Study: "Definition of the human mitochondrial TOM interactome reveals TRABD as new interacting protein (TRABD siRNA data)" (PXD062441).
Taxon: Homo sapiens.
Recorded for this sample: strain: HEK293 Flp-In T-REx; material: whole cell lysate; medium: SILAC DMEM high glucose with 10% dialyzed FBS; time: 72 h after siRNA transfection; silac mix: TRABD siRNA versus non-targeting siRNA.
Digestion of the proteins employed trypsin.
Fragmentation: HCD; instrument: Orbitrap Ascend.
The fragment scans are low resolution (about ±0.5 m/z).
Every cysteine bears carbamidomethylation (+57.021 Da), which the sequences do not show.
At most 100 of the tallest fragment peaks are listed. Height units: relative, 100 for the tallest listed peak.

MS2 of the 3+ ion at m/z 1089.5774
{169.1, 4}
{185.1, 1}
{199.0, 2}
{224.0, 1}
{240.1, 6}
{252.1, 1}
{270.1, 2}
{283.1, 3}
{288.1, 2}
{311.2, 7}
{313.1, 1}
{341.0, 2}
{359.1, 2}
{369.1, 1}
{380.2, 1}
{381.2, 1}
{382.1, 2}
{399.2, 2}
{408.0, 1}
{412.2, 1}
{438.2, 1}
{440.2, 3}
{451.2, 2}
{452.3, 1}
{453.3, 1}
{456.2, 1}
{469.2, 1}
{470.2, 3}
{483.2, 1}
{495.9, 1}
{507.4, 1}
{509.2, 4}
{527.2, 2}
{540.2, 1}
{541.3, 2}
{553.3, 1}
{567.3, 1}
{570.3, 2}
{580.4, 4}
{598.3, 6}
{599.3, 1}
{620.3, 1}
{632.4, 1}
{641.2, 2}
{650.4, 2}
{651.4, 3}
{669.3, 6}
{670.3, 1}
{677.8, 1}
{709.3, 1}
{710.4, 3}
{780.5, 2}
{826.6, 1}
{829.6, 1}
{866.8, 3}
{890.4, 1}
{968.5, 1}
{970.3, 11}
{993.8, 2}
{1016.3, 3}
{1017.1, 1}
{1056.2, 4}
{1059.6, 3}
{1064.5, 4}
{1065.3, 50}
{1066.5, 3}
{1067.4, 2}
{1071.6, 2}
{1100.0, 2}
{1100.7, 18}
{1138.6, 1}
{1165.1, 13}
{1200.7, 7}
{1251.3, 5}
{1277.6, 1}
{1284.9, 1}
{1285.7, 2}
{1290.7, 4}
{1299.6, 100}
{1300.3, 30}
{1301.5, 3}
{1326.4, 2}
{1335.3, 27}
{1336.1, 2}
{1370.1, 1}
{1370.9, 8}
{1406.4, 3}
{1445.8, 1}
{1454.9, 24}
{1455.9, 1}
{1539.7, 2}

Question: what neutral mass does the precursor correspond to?
3265.710 Da, found by subtracting 1.00728 from the m/z and multiplying the difference by 3.

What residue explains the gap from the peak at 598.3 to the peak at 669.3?
The spacing of 71.0 matches alanine (A), whose residue mass is 71.0.

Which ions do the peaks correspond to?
[(1059.6, "y10"), (1285.7, "y12 +PE"), (1065.3, "y20(2+)"), (1100.7, "y21(2+) +A"), (1165.1, "y22(2+) +E"), (1200.7, "y23(2+) +A"), (1251.3, "y24(2+) +T"), (1299.6, "y25(2+) +P"), (1335.3, "y26(2+) +A"), (1370.9, "y27(2+) +A"), (1406.4, "y28(2+) +A"), (1454.9, "y29(2+) +P"), (970.3, "y29(3+)"), (359.1, "b4"), (527.2, "b6 +PA"), (598.3, "b7 +A"), (669.3, "b8 +A"), (1056.2, "y20-H2O(2+)"), (1290.7, "y25-H2O(2+)"), (1326.4, "y26-H2O(2+)"), (270.1, "b3-H2O"), (509.2, "b6-H2O"), (580.4, "b7-H2O"), (651.4, "b8-H2O"), (599.3, "b7 13C"), (670.3, "b8 13C")]

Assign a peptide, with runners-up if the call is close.
ESAAPAAAPTAEAPPPSVVTR(+10.01)PEPQALPSPAIR(+10.01)
Reliability: almost certain, 99%
Other possibilities: none close